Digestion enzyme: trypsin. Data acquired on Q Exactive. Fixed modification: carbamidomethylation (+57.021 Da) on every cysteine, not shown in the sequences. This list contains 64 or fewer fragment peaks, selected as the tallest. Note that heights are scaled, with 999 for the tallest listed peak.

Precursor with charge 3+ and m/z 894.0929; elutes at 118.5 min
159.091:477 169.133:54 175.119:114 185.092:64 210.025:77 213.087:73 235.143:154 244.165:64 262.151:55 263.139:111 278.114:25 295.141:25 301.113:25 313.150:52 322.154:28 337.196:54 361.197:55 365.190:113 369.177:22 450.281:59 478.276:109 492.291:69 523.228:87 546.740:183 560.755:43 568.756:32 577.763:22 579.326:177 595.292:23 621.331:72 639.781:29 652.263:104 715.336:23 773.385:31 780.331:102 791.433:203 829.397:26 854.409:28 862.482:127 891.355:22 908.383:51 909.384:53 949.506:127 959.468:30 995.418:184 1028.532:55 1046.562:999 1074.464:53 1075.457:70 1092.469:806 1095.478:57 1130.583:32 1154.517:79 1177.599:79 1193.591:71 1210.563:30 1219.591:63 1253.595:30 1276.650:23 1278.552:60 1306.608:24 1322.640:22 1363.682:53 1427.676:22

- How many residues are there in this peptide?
  The peptide is 25 residues long.

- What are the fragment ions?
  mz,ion
1046.562,y10
791.433,y7
579.326,b6
862.482,y8
949.506,y9
175.119,y1
365.190,b4
478.276,b5
1154.517,b11
621.331,y5
1193.591,y11
492.291,y4
450.281,a5
1028.532,y10-H2O
337.196,a4
313.150,int PSAG
568.756,b11-H2O²⁺
773.385,b8-H2O
1253.595,b12
577.763,b11²⁺
1322.640,y12-H2O
1427.676,y13

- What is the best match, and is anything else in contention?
  GGLHITPDM[Oxidation]SEVSFM[Oxidation]PSAGIEFVAR
Confidence in the match: 0.99

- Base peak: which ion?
  m/z 1046.562, ion y10, the last 10 residues (PSAGIEFVAR), charge 1+.

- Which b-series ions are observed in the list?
  b4, b5, b6, b11 and b12.

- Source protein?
  Apolipoprotein B-100 (LOC123723740, A0A1S3M8S7), residues 836 to 860; it is shared, with other genes numbering 1.